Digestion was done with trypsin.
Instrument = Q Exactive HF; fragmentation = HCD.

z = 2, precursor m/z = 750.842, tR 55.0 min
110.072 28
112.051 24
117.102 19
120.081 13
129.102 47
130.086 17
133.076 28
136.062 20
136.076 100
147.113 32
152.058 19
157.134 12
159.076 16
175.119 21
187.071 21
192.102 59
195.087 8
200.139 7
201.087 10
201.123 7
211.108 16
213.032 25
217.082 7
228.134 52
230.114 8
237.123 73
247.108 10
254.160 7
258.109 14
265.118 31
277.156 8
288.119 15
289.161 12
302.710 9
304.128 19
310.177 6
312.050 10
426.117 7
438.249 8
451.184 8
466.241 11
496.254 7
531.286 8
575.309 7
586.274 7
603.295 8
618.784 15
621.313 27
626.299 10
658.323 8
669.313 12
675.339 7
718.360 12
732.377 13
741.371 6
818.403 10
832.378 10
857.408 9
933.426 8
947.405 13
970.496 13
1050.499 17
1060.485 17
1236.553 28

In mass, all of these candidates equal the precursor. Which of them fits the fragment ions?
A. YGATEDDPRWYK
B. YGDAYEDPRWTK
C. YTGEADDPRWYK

YTGEADDPRWYK, candidate C.

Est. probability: 99%
Fragment assignments: 129.102 y1-H2O, 130.086 y1-NH3, 136.076 imm(Y), 147.113 y1, 237.123 a2, 247.108 b2-H2O, 258.109 internal-GEA, 265.118 b2, 288.119 internal-TGE, 304.128 b3-H2O, 310.177 y2, 451.184 b4, 496.254 y3, 618.784 y10²⁺, 669.313 y11²⁺, 732.377 y5-NH3, 1050.499 y8, 1236.553 y10